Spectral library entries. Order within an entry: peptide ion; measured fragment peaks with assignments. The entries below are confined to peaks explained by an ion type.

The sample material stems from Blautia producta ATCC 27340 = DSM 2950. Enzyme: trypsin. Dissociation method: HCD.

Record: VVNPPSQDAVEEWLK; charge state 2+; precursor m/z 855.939
102.055:59 = E immonium, 129.102:89 = y1-18, 130.086:55 = y1-17, 147.112:149 = y1, 159.091:108 = W immonium, 171.149:179 = a2, 184.107:78 = internal-NP-28, 185.093:30 = internal-PS,
199.144:203 = b2, 212.103:38 = internal-NP, 214.118:39 = internal-VN, 260.197:96 = y2, 313.187:106 = b3, 446.273:75 = y3, 525.225:49 = internal-PPSQD, 651.323:100 = y11^2+,
691.336:39 = y12-17^2+, 699.847:1000 = y12^2+, 704.360:75 = y5, 748.355:30 = y13-17^2+, 756.877:28 = y13^2+, 803.430:36 = y6, 874.460:90 = y7, 989.484:74 = y8,
1117.535:32 = y9, 1204.583:122 = y10, 1301.631:264 = y11, 1398.686:269 = y12, 1512.733:31 = y13
How sure: very high